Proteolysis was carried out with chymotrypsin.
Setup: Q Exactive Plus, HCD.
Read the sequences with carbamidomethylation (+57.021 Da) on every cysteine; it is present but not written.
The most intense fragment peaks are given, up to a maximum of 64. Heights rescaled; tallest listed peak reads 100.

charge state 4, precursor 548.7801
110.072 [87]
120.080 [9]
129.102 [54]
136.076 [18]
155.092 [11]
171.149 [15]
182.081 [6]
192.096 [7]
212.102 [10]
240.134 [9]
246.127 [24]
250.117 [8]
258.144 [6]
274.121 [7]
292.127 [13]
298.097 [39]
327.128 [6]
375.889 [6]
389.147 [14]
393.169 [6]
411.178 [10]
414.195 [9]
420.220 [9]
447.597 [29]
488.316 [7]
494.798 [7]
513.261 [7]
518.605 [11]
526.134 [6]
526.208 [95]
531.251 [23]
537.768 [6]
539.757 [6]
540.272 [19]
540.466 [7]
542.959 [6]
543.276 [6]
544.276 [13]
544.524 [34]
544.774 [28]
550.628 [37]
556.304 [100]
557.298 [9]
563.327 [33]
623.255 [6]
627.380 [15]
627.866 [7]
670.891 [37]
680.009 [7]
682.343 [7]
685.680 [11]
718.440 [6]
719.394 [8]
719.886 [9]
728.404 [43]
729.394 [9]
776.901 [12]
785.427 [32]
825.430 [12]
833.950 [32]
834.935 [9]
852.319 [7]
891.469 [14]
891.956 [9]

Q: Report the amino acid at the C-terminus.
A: Leucine or isoleucine, written L/I.

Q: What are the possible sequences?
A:
1) HCIDPNDSKHKRTDRSIL - confident

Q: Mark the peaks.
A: 110.072 = imm H | 212.102 = PN internal | 246.127 = CI-CO internal | 274.121 = CI internal | 298.097 = b2 | 327.128 = DPN internal | 375.889 = y9³⁺ | 389.147 = CID internal | 393.169 = b3-H2O | 411.178 = b3 | 447.597 = y11³⁺ | 488.316 = y4 | 494.798 = y8²⁺ | 526.208 = b4 | 544.276 = precursor-H2O⁴⁺ | 544.524 = precursor-NH3⁴⁺ | 544.774 = precursor-NH3⁴⁺ M+1 | 556.304 = y14³⁺ | 563.327 = y9²⁺ | 623.255 = b5 | 627.380 = y10²⁺ | 670.891 = y11²⁺ | 685.680 = y17³⁺ | 719.394 = y12-H2O²⁺ | 719.886 = y12-NH3²⁺ | 728.404 = y12²⁺ | 776.901 = y13-NH3²⁺ | 785.427 = y13²⁺ | 825.430 = y14-NH3²⁺ | 833.950 = y14²⁺ | 852.319 = b7 | 891.469 = y15²⁺